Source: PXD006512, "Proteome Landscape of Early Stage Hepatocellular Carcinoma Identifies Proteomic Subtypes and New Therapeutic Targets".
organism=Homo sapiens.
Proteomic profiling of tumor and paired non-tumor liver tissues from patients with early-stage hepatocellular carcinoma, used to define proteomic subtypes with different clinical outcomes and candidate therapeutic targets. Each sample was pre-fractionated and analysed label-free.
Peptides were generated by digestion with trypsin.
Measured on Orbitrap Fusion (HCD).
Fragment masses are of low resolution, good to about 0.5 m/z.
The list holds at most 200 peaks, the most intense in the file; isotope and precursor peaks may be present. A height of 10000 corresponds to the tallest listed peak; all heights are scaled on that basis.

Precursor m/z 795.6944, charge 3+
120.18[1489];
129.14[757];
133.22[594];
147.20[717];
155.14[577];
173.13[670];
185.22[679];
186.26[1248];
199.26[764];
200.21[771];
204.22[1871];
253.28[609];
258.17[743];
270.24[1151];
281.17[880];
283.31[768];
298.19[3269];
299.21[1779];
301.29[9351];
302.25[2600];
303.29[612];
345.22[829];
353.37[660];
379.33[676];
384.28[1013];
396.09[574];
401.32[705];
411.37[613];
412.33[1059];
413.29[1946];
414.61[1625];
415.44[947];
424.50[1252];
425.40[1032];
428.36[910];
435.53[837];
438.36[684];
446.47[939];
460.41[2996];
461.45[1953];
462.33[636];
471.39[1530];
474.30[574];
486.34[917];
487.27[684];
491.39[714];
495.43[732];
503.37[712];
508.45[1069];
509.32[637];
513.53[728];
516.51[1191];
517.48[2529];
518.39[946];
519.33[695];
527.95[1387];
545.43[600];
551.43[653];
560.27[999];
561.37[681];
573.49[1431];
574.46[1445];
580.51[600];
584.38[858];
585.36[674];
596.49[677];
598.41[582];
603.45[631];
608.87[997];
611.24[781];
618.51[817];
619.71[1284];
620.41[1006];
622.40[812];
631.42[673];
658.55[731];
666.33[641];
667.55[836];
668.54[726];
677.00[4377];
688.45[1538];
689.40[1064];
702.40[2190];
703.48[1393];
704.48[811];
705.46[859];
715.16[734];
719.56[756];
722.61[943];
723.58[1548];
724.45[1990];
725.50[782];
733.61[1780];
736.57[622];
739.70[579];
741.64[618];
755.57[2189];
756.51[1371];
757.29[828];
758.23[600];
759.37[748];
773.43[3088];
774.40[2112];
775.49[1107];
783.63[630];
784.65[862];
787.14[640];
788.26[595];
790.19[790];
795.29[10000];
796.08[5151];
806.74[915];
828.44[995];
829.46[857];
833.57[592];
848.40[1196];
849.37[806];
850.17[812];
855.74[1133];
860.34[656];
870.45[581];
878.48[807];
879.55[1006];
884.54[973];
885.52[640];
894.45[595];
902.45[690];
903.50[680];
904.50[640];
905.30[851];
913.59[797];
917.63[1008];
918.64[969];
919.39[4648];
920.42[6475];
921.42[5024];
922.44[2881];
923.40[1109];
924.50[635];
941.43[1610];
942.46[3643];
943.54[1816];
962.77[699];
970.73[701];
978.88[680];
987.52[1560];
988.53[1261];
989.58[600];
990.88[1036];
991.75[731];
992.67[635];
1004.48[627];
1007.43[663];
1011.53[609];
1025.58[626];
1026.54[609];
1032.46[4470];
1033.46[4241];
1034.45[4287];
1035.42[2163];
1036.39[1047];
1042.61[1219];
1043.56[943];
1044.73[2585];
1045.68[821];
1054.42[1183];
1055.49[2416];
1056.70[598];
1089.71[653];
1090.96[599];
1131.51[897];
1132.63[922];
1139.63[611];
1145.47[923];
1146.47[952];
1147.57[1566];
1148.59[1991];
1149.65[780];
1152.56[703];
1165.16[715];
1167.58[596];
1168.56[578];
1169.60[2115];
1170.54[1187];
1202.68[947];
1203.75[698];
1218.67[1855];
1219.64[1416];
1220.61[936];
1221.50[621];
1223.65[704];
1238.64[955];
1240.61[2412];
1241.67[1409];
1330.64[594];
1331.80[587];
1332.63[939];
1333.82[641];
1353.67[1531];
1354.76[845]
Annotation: none made
Best match: unidentified
Neutral mass: 2384.061 Da